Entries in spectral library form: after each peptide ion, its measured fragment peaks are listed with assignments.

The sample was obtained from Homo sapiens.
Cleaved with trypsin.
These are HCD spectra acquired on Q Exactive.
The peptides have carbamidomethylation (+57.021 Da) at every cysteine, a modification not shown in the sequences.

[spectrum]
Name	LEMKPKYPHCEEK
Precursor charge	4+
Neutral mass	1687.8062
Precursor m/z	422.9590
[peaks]
102.056 <6> <imm E>
104.053 <3> <imm M>
110.072 <7> <imm H>
115.087 <3>
120.081 <3>
127.087 <3>
129.103 <100> <y1-H2O+>
130.087 <9> <y1-NH3+>
133.043 <2> <imm C(cam)>
136.076 <7> <imm Y>
143.082 <1>
143.118 <1>
147.113 <7> <y1+>
155.082 <2>
166.062 <1>
167.082 <6>
171.077 <1>
175.120 <4>
185.093 <6>
215.140 <9> <a2+>
226.156 <17>
233.096 <4>
235.120 <5>
240.135 <2>
243.136 <2> <b2+>
247.145 <2>
258.145 <6> <y2-H2O+>
260.143 <2>
276.156 <4> <y2+>
290.082 <2>
298.099 <3>
320.162 <2>
351.648 <2> <y5++>
366.202 <1>
371.205 <2>
374.216 <2>
378.705 <2>
387.189 <1> <y3-H2O+>
389.220 <8> <PKY internal>
395.151 <2> <PHC internal>
400.175 <4> <y6++>
419.125 <2> <CEE internal>
451.261 <2>
465.258 <5>
501.244 <3>
519.913 <1>
524.192 <2> <PHCE internal>
524.768 <2>
545.758 <1> <y8++>
556.183 <2> <HCEE internal>
565.229 <9> <y4+>
578.283 <2>
585.777 <1>
594.280 <6> <y9++>
596.330 <2>
623.333 <1> <PKYPH internal>
653.232 <2> <PHCEE internal>
702.289 <8> <y5+>
759.386 <1>
799.342 <15> <y6+>
912.414 <1>
962.407 <6> <y7+>
964.407 <1>
1090.497 <2> <y8+>
Confidence: firm

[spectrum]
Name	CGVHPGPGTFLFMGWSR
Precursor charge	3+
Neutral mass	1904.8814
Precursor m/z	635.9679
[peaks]
101.071 <6>
102.055 <4>
103.054 <4>
104.053 <5> <imm M>
110.072 <29> <imm H>
112.076 <6>
120.081 <100> <imm F>
129.102 <16>
130.086 <7>
133.043 <4> <a1+>
133.086 <35>
136.076 <30>
147.113 <10>
157.133 <4>
158.093 <5> <y1-NH3+>
159.091 <15> <imm W>
171.076 <5>
173.128 <4>
175.119 <17> <y1+>
177.112 <5>
183.149 <10>
191.082 <9>
195.113 <5>
201.123 <4>
203.117 <5>
215.138 <5>
233.164 <7> <FL-CO internal>
238.118 <5>
245.125 <8> <y2-NH3+>
249.159 <7>
251.120 <4>
261.160 <6> <FL internal>
269.161 <6>
277.154 <4>
322.153 <5>
350.148 <6>
392.190 <5>
423.187 <4> <b9-H2O++>
423.234 <11>
426.192 <6> <a4+>
435.270 <6>
448.229 <4> <y3+>
454.185 <13> <b4+>
488.223 <4> <y4-NH3+>
505.251 <31> <y4+>
529.785 <4>
583.870 <4>
584.364 <6>
588.299 <10>
624.394 <7>
626.400 <22>
638.297 <4>
783.359 <39> <y6+>
795.392 <4> <y14++>
845.368 <8> <b9-H2O+>
863.379 <9> <b9+>
864.420 <4> <y16-H2O++>
867.503 <5>
896.440 <12> <y7+>
900.456 <5>
900.963 <9>
982.461 <4> <a10+>
1010.442 <11> <b10+>
1058.557 <5>
Confidence: firm

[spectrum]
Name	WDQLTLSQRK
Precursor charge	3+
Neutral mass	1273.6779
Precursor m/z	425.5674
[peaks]
101.071 <8> <imm Q>
110.072 <7>
120.081 <14>
127.087 <5>
129.102 <8> <y1-H2O+>
130.065 <23>
130.087 <5> <y1-NH3+>
132.081 <38>
133.061 <24>
147.113 <6> <y1+>
159.092 <92> <imm W>
170.060 <100>
175.119 <6>
187.144 <13> <LT-CO internal>
196.145 <5>
197.128 <7> <LT-H2O internal>
202.087 <4>
214.155 <6>
215.082 <3>
215.139 <8> <LT internal>
216.098 <7> <SQ internal>
226.082 <5>
227.066 <9>
244.093 <42> <DQ internal>
253.097 <3>
259.656 <8> <y4++>
285.087 <15>
286.187 <5> <y2-NH3+>
291.139 <4>
302.113 <7> <b2+>
303.177 <5>
303.214 <5> <y2+>
314.144 <3>
316.200 <5> <y5++>
326.170 <4>
357.179 <4> <DQL internal>
366.721 <6> <y6++>
372.198 <6> <SQR internal>
390.210 <23>
396.118 <13>
413.146 <17> <b3-NH3+>
414.250 <4> <y3-NH3+>
430.173 <4> <b3+>
431.273 <13> <y3+>
478.292 <4> <y8-H2O++>
478.784 <6> <y8-NH3++>
485.283 <4> <LSQR internal>
498.234 <7>
500.294 <3> <y4-H2O+>
501.278 <10> <y4-NH3+>
503.294 <15>
518.305 <76> <y4+>
526.229 <10> <b4-NH3+>
544.809 <3> <y9++>
545.309 <4> <y9++ M+1>
604.343 <12>
609.266 <7>
614.366 <6> <y5-NH3+>
631.389 <40> <y5+>
715.415 <4> <y6-NH3+>
717.423 <5>
732.437 <39> <y6+>
827.506 <3> <y7-H2O+>
845.521 <17> <y7+>
Confidence: firm